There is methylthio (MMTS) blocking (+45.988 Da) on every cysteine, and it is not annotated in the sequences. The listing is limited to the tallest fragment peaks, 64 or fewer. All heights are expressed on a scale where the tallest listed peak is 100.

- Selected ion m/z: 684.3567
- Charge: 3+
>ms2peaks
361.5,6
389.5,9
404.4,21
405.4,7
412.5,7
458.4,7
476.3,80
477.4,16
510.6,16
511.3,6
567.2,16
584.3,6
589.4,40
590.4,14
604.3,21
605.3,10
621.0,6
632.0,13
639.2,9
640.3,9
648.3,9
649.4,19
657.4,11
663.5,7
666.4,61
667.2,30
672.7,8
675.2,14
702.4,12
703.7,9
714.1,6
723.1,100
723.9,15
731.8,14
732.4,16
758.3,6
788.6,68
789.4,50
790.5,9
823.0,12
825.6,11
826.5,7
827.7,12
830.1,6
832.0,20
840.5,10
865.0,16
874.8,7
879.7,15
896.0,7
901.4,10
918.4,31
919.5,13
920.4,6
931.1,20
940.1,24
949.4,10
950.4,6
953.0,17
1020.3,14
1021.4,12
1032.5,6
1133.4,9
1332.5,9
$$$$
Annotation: 458.4 is y4-18; 476.3 is y4; 477.4 is y4 13C; 510.6 is b10(2+); 567.2 is b11(2+); 589.4 is y5; 590.4 is y5 13C; 632.0 is b12(2+); 639.2 is b7-18; 657.4 is b7; 666.4 is b13-18(2+); 675.2 is b13(2+); 702.4 is y6; 723.1 is b14-18(2+); 731.8 is b14(2+); 788.6 is b15(2+); 823.0 is b16-18(2+); 832.0 is b16(2+); 901.4 is y8-17; 918.4 is y8; 919.5 is y8 13C; 940.1 is y17(2+); 949.4 is b9; 950.4 is b9 13C; 953.0 is b18(2+); 1020.3 is b10; 1133.4 is b11
Ranking:
#1 TAAEGNLYEALESLLSLEK | 0.99
Calculated monoisotopic mass: 2050.0470 Da
Intensity explained: 60%
Protein: PCI domain-containing protein (BEMITA_LOCUS4568, A0A9P0A6M9)
Residues: 34-52
Species: Bemisia tabaci
Measured neutral mass: 2050.048 Da

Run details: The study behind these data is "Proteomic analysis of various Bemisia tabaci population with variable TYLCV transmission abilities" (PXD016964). The biological source of the sample is Bemisia tabaci. Experimental condition: material: whole adult insects; medium: cotton seedlings. The peptides result from digestion with trypsin. The peptides were measured on LTQ Orbitrap Velos. Fragments were measured at unit resolution, so match them within 0.5 m/z.